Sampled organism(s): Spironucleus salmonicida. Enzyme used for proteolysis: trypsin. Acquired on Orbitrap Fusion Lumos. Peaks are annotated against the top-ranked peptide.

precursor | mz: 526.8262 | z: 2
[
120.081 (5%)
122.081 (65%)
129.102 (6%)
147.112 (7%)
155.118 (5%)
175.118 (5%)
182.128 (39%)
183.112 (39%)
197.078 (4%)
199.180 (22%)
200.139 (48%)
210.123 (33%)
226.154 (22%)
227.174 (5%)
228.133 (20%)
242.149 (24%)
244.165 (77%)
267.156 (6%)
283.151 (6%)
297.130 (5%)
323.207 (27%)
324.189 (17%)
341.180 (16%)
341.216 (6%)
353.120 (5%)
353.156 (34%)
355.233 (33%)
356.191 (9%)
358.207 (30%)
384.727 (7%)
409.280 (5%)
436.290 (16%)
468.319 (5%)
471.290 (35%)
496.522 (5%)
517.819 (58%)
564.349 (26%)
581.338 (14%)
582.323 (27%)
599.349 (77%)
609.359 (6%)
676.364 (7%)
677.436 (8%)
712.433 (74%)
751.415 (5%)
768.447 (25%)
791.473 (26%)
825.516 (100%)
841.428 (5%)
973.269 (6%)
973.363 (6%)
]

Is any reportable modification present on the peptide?
Negative.

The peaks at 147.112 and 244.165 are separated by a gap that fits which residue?
The gap comes to 97.053. The residue that fits is proline (P), residue mass 97.053.

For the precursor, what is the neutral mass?
A neutral mass of 1051.638 Da follows from (m/z − 1.00728) × 2.

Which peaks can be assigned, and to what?
147.112,y1 +K
244.165,y2 +P
358.207,y3 +N
471.290,y4 +L
599.349,y5 +Q
712.433,y6 +I
825.516,y7 +L
228.133,b2 +QV
341.216,b3 +L
129.102,y1-18
226.154,y2-18
341.180,y3-17
582.323,y5-17
210.123,b2-18
323.207,b3-18
324.189,b3-17
436.290,b4-18
564.349,b5-18
677.436,b6-18
791.473,b7-18
200.139,a2
517.819,parent-18^2+
199.180,internal LI-28
227.174,internal LI
242.149,internal IQ
355.233,internal LIQ
356.191,internal QLN
468.319,internal LIQL

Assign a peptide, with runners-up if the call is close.
QVLIQLNPK (99%)